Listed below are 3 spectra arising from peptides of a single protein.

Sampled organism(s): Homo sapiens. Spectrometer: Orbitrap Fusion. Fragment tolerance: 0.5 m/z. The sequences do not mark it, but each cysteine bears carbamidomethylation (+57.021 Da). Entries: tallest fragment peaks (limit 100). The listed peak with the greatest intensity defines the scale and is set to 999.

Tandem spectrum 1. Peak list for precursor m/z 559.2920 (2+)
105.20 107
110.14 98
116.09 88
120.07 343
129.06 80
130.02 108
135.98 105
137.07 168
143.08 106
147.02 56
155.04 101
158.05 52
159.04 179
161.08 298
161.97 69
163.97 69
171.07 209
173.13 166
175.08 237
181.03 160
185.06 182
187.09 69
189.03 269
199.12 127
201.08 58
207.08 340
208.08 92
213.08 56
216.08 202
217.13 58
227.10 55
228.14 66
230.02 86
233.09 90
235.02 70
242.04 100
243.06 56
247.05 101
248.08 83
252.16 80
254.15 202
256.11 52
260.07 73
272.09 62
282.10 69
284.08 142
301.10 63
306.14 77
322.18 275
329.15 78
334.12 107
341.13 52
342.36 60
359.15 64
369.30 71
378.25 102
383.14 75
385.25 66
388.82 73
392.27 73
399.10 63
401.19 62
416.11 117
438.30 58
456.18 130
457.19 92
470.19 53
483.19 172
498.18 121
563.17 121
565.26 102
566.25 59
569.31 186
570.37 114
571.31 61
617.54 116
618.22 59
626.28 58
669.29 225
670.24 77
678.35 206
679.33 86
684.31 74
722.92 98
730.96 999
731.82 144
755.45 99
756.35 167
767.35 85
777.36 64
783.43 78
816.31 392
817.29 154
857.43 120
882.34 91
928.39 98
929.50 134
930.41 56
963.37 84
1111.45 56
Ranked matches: {"TSIFWNDVK(+8)": "99%"}
Ion assignments:
* 816.31 = y6
* 120.07 = F immonium
* 161.08 = a2
* 189.03 = b2
* 669.29 = y5
* 171.07 = b2-H2O
* 254.15 = y2
* 159.04 = W immonium
* 483.19 = y4
* 137.07 = y1-H2O
* 817.29 = y6 isotope
* 284.08 = b3-H2O
* 929.50 = y7
* 155.04 = y1
* 242.04 = y4 2+
* 963.37 = b8
* 670.24 = y5 isotope
* 369.30 = y3
* 930.41 = y7 isotope

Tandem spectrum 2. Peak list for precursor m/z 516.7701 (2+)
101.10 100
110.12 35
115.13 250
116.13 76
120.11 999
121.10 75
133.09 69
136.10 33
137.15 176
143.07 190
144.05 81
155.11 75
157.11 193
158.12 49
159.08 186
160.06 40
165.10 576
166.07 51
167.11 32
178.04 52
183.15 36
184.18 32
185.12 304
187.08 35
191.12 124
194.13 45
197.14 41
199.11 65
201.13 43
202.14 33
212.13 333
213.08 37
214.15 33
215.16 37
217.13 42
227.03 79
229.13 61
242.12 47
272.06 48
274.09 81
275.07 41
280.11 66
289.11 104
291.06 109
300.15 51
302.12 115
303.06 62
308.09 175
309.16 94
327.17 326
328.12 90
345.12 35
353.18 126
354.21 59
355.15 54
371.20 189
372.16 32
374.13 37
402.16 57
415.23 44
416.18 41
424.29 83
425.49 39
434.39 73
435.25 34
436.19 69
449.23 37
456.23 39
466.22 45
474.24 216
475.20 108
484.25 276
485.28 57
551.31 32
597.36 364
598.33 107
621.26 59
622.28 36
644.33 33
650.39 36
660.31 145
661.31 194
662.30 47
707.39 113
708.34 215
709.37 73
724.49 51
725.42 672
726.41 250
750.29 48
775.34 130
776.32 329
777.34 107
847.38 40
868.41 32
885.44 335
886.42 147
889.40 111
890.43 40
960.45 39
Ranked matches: {"FCQLLWR(+10)": "99%"}
Ion assignments:
* 725.42 = y5
* 597.36 = y4
* 885.44 = y6
* 185.12 = y1
* 484.25 = y3
* 726.41 = y5 isotope
* 371.20 = y2
* 159.08 = W immonium
* 308.09 = b2
* 886.42 = y6 isotope
* 353.18 = y2-H2O
* 707.39 = y5-H2O
* 598.33 = y4 isotope
* 436.19 = b3
* 280.11 = a2
* 485.28 = y3 isotope
* 644.33 = b5-H2O
* 868.41 = y6-NH3
* 372.16 = y2 isotope

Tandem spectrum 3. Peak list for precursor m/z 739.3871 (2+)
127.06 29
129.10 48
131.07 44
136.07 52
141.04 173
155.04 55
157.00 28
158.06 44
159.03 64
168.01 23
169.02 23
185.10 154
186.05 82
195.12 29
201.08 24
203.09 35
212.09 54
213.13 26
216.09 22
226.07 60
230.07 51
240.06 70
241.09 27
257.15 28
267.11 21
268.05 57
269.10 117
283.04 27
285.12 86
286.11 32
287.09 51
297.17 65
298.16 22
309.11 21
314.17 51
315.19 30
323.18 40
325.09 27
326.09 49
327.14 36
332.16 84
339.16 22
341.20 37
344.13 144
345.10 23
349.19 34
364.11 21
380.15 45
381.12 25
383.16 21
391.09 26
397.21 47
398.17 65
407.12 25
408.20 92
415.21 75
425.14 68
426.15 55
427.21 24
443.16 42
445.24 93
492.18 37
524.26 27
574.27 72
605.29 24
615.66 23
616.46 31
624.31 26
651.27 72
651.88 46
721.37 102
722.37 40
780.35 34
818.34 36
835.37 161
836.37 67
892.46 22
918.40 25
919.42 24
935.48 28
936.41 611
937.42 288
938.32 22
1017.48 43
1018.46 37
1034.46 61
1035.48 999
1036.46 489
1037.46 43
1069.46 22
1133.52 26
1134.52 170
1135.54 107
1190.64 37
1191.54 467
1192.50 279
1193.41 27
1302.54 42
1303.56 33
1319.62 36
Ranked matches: {"GTQGVVTNFEIFR(+10)": "99%"}
Ion assignments:
* 1035.48 = y8
* 936.41 = y7
* 1036.46 = y8 isotope
* 1191.54 = y10
* 937.42 = y7 isotope
* 1192.50 = y10 isotope
* 141.04 = b2-H2O
* 1134.52 = y9
* 835.37 = y6
* 185.10 = y1
* 344.13 = b4
* 269.10 = b3-H2O
* 1135.54 = y9 isotope
* 721.37 = y5
* 445.24 = y3
* 332.16 = y2
* 415.21 = a5
* 574.27 = y4
* 425.14 = b5-H2O
* 836.37 = y6 isotope
* 159.03 = b2
* 287.09 = b3
* 314.17 = y2-H2O
* 326.09 = b4-H2O
* 131.07 = a2
* 1017.48 = y8-H2O
* 443.16 = b5
* 722.37 = y5 isotope
* 818.34 = y6-NH3
* 1319.62 = y11
* 524.26 = b6-H2O
* 918.40 = y7-H2O
* 168.01 = y1-NH3

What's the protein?
Eukaryotic translation initiation factor 3 subunit B (EIF3B, P55884).

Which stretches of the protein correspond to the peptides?
TSIFWNDVK (316-324), GTQGVVTNFEIFR (536-548), FCQLLWR (699-705).

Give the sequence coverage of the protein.
29/814 residues (4%).